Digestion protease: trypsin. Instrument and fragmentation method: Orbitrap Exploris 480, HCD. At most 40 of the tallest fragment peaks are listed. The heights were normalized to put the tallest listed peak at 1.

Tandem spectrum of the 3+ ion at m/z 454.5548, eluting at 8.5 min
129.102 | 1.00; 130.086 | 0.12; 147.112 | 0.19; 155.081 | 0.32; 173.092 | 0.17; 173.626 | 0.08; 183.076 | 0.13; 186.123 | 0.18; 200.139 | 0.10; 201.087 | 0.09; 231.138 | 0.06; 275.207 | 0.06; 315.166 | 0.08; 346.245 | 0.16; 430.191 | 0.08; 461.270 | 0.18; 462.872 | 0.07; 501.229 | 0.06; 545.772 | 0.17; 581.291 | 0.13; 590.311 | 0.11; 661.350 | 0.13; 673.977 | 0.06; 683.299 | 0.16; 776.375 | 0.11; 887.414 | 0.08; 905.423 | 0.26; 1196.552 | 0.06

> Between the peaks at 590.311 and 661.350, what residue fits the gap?
gap=71.039; residue=alanine (A); residue mass=71.037

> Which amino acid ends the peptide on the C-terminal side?
K (lysine).

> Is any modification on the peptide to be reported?
No modifications to list.

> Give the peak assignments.
- 129.102: y1-H2O
- 130.086: y1-NH3
- 147.112: y1
- 173.092: a2
- 173.626: y3^2
- 183.076: b2-H2O
- 186.123: internal-GK
- 200.139: internal-AK
- 201.087: b2
- 231.138: y4^2
- 275.207: y2
- 315.166: internal-GKE
- 346.245: y3
- 430.191: internal-GKED
- 461.270: y4
- 545.772: y10^2
- 581.291: y11^2
- 590.311: y5
- 661.350: y6
- 683.299: b7-H2O
- 776.375: y7
- 887.414: y8-H2O
- 905.423: y8

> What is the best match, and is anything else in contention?
EAAGKEDAEDAKK, probability 99%

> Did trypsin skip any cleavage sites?
2 missed, following K5 and K12.

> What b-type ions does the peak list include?
b2.